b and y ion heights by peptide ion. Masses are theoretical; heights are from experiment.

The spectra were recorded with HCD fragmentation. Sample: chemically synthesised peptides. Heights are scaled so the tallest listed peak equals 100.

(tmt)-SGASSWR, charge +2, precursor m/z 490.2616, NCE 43
175.119, 100 (y(1)) / 317.202, 12 (b(1)) / 361.198, 11 (y(2)) / 374.224, 21 (b(2)) / 445.261, 34 (b(3)) / 448.230, 10 (y(3)) / 532.293, 60 (b(4)) / 619.325, 57 (b(5)) / 663.321, 15 (y(6))

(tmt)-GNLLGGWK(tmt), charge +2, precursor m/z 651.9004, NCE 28
287.192, 11 (b(1)) / 376.276, 30 (y(1)) / 401.235, 18 (b(2)) / 514.319, 37 (b(3)) / 562.355, 10 (y(2)) / 619.377, 23 (y(3)) / 627.403, 58 (b(4)) / 676.398, 100 (y(4)) / 684.424, 15 (b(5)) / 741.446, 8 (b(6)) /
789.482, 40 (y(5)) / 927.525, 16 (b(7)) / 1016.609, 13 (y(7))

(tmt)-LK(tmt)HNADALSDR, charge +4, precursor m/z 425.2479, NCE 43
175.119, 70 (y(1)) / 279.862, 9 (b(3)^3+) / 290.146, 6 (y(2)) / 317.876, 25 (b(4)^3+) / 341.555, 3 (b(5)^3+) / 343.254, 12 (b(1)) / 350.760, 100 (b(2)^2+) / 377.178, 41 (y(3)) / 379.898, 6 (b(6)^3+) / 419.289, 77 (b(3)^2+) /
476.311, 13 (b(4)^2+) / 490.262, 20 (y(4)) / 511.829, 3 (b(5)^2+) / 561.299, 24 (y(5)) / 569.343, 20 (b(6)^2+) / 604.861, 2 (b(7)^2+) / 676.326, 12 (y(6)) / 700.512, 3 (b(2)) / 747.363, 2 (y(7))

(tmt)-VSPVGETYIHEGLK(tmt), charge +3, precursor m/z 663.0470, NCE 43
329.239, 34 (b(1)) / 376.276, 68 (y(1)) / 406.745, 29 (y(5)^2+) / 416.271, 54 (b(2)) / 463.287, 2 (y(6)^2+) / 489.360, 18 (y(2)) / 513.323, 4 (b(3)) / 546.381, 100 (y(3)) / 612.392, 50 (b(4)) / 669.413, 36 (b(5)) /
675.424, 81 (y(4)) / 721.380, 2 (b(11)^2+) / 749.891, 2 (b(12)^2+) / 798.456, 57 (b(6)) / 812.483, 43 (y(5)) / 899.504, 57 (b(7)) / 925.567, 6 (y(6)) / 1062.567, 29 (b(8)) / 1175.651, 11 (b(9))

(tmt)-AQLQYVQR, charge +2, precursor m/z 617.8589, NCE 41
175.119, 75 (y(1)) / 301.207, 32 (b(1)) / 303.178, 8 (y(2)) / 402.246, 11 (y(3)) / 429.266, 70 (b(2)) / 542.350, 41 (b(3)) / 565.309, 12 (y(4)) / 670.409, 100 (b(4)) / 693.368, 9 (y(5)) / 806.452, 17 (y(6)) /
833.472, 53 (b(5)) / 932.540, 12 (b(6)) / 934.510, 16 (y(7))

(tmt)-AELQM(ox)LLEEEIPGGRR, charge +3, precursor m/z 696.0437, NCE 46
175.119, 61 (y(1)) / 271.662, 32 (y(5)^2+) / 301.207, 17 (b(1)) / 328.204, 8 (y(6)^2+) / 331.220, 2 (y(2)) / 392.725, 2 (y(7)^2+) / 430.250, 87 (b(2)) / 445.263, 5 (y(4)) / 457.246, 3 (y(8)^2+) / 521.767, 1 (y(9)^2+) /
542.316, 33 (y(5)) / 543.334, 77 (b(3)) / 655.400, 7 (y(6)) / 671.393, 100 (b(4)) / 784.442, 4 (y(7)) / 818.428, 21 (b(5)) / 913.485, 4 (y(8)) / 931.512, 4 (b(6)) / 1042.528, 3 (y(9)) / 1155.612, 2 (y(10))

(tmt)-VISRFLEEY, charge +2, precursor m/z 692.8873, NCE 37
182.081, 36 (y(1)) / 311.124, 3 (y(2)) / 329.239, 65 (b(1)) / 343.232, 39 (b(4)^2+) / 416.766, 9 (b(5)^2+) / 442.323, 45 (b(2)) / 473.308, 15 (b(6)^2+) / 529.355, 15 (b(3)) / 537.829, 83 (b(7)^2+) / 602.350, 97 (b(8)^2+) /
685.456, 6 (b(4)) / 832.524, 3 (b(5)) / 856.420, 8 (y(6)) / 943.452, 30 (y(7)) / 945.608, 6 (b(6)) / 1056.536, 100 (y(8)) / 1074.651, 14 (b(7)) / 1203.693, 8 (b(8))

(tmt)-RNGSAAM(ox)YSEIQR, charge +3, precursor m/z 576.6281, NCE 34
175.119, 80 (y(1)) / 358.206, 20 (b(5)^2+) / 393.725, 60 (b(6)^2+) / 416.262, 40 (y(3)) / 467.242, 60 (b(7)^2+) / 545.304, 40 (y(4)) / 548.774, 20 (b(8)^2+) / 632.336, 100 (y(5)) / 656.811, 80 (b(10)^2+) / 713.353, 20 (b(11)^2+) /
777.383, 20 (b(12)^2+) / 795.400, 60 (y(6))

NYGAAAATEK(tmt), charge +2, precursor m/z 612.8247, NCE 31
278.114, 44 (b(2)) / 335.135, 51 (b(3)) / 376.276, 29 (y(1)) / 406.172, 22 (b(4)) / 477.209, 14 (b(5)) / 505.318, 29 (y(2)) / 548.246, 8 (b(6)) / 606.366, 74 (y(3)) / 619.283, 6 (b(7)) / 677.403, 100 (y(4)) /
748.440, 76 (y(5)) / 819.477, 63 (y(6)) / 890.514, 18 (y(7)) / 947.536, 46 (y(8))

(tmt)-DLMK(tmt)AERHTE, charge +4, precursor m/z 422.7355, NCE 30
148.060, 49 (y(1)) / 249.108, 29 (y(2)) / 271.638, 6 (y(4)^2+) / 345.197, 69 (b(1)) / 371.678, 6 (y(6)^2+) / 386.167, 3 (y(3)) / 434.925, 46 (b(7)^3+) / 448.582, 9 (y(9)^3+) / 458.281, 77 (b(2)) / 473.793, 40 (b(4)^2+) /
480.611, 100 (b(8)^3+) / 509.312, 17 (b(5)^2+) / 514.294, 20 (b(9)^3+) / 542.268, 9 (y(4)) / 550.307, 43 (y(7)^2+) / 573.833, 23 (b(6)^2+) / 615.827, 6 (y(8)^2+) / 651.884, 20 (b(7)^2+) / 671.311, 11 (y(5)) / 742.348, 14 (y(6))